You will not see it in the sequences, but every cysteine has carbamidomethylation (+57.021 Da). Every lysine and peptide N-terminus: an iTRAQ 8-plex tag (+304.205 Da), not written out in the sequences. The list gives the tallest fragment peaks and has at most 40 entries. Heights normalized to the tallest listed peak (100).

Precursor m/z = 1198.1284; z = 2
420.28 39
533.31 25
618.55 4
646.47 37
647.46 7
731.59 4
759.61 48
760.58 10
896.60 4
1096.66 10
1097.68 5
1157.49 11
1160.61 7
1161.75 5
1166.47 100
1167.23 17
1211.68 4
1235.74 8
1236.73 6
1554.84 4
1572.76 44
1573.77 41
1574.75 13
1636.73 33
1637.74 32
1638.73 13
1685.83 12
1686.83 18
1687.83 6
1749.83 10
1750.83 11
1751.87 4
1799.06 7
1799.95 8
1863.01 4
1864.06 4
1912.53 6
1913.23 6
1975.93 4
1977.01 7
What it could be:
  DIILPTYDVTHSTLEAM[+15.9949]R (0.90)
Elemental formula: C98[13C]7H171N26[15N]O34S
Calculated monoisotopic mass: 2394.2408 Da
Mass error: +0.6 ppm
Share of listed intensity explained: 61%
Measured neutral mass: 2394.242 Da
Fragment assignments: 420.28 (b1) | 533.31 (b2) | 618.55 (a3) | 646.47 (b3) | 647.46 (b3 M+1) | 731.59 (a4) | 759.61 (b4) | 760.58 (b4 M+1) | 1160.61 (y10) | 1161.75 (y10 M+1) | 1235.74 (b8) | 1236.73 (b8 M+1) | 1554.84 (b11-H2O) | 1572.76 (b11) | 1573.77 (b11 M+1) | 1636.73 (y14) | 1637.74 (y14 M+1) | 1749.83 (y15) | 1750.83 (y15 M+1) | 1863.01 (y16) | 1864.06 (y16 M+1) | 1975.93 (y17)

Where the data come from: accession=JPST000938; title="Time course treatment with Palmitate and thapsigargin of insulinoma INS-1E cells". The specimen is from Rattus rattus. Recorded for this sample: material: INS-1E insulinoma cells; strain: INS-1E. Proteins were digested with trypsin. Setup: LTQ Orbitrap Velos, CID. Fragment m/z values are accurate only to about 0.5.